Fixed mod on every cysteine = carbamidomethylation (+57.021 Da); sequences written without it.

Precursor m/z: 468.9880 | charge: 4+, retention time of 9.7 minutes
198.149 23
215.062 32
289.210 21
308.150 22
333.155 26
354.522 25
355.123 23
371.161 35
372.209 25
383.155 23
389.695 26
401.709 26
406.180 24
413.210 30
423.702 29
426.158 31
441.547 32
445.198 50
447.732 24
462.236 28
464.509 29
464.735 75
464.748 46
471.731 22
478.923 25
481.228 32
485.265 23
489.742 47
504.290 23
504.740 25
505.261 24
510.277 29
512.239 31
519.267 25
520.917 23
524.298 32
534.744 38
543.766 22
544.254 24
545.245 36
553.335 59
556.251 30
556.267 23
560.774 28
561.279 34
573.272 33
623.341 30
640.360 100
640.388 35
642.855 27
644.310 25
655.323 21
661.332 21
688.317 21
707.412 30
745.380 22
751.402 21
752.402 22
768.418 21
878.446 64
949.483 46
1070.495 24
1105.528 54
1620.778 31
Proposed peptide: QRCQKEFQQSQHLR [weak]
Observed mass: 1871.923 Da
Peak labels: b3 at 445.198, precursor-17^4 at 464.735, b8-18^2 at 544.254, y5 at 640.360, y6 at 768.418, y7-18 at 878.446, b8 at 1105.528

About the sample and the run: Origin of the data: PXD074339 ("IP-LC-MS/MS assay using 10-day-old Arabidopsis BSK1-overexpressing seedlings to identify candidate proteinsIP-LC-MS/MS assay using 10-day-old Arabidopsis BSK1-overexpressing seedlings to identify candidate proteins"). The analysed material came from Arabidopsis thaliana. Sample details: material: seedlings; time: 10 days; extract: anti-GFP immunoprecipitation. The protein sample was treated with trypsin for digestion. Instrument and fragmentation method: timsTOF Pro, CID.